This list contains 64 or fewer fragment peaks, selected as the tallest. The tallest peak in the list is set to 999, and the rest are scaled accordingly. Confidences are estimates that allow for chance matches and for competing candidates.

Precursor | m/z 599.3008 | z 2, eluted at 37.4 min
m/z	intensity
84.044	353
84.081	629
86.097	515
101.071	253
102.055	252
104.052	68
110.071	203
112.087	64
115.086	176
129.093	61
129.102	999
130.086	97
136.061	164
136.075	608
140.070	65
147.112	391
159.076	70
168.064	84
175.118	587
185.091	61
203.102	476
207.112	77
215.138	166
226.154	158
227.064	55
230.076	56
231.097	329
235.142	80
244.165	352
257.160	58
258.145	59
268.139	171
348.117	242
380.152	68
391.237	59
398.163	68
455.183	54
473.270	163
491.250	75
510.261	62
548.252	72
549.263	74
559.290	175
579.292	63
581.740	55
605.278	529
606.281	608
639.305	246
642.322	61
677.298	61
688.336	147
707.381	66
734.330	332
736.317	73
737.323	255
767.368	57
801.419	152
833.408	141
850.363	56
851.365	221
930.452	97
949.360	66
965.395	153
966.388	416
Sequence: (-17.03)-QRELEQQQR - uncertain, 50%; (-17.03)-QREIEQQQR - uncertain, 50%
Ion assignments, assuming the first: a1 = 84.044 | L/I immonium = 86.097 | Q immonium = 101.071 | E immonium = 102.055 | R-NH3 immonium = 112.087 | y1 = 175.118 | b2 = 268.139 | b3-NH3 = 380.152 | b4 = 510.261 | y4 = 559.290 | b5 = 639.305 | y5 = 688.336 | b6 = 767.368 | y6 = 801.419 | y7 = 930.452

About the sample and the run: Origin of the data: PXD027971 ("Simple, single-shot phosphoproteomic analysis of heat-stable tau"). Species in the dataset: Macaca mulatta and Rattus norvegicus. Recorded for this sample: material: dorsolateral prefrontal cortex; time: 28.6 years of age; age group: aged; extract: heat-stable fraction, total lysate (unenriched). Digest: trypsin. The peptides were measured on Q Exactive.